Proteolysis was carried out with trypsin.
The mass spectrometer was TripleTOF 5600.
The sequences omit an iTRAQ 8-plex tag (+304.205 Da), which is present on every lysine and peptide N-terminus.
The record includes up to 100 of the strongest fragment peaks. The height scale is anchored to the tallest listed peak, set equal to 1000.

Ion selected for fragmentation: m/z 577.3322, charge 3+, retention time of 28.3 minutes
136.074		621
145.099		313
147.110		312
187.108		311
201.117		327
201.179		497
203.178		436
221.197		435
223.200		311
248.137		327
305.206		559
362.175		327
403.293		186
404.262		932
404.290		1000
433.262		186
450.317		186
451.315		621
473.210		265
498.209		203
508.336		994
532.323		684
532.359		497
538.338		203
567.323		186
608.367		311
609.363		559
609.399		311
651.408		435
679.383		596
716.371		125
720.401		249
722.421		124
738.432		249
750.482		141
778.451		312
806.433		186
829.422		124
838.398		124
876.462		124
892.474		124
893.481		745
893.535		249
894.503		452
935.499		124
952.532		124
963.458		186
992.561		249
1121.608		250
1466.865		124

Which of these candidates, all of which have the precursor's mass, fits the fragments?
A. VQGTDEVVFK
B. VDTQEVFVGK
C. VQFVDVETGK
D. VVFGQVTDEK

Answer: C
Matching the b and y ions to the spectrum gives 3 for A, 3 for B, 13 for C and 2 for D.

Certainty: 99%
Peaks accounted for: [(451.315, "y1"), (508.336, "y2"), (609.399, "y3"), (305.206, "y3 2+"), (738.432, "y4"), (952.532, "y6"), (404.290, "b1"), (532.323, "b2"), (679.383, "b3"), (778.451, "b4"), (893.481, "b5"), (992.561, "b6"), (1121.608, "b7"), (720.401, "y4-H2O"), (935.499, "y6-NH3"), (876.462, "b5-NH3"), (651.408, "a3"), (750.482, "a4")]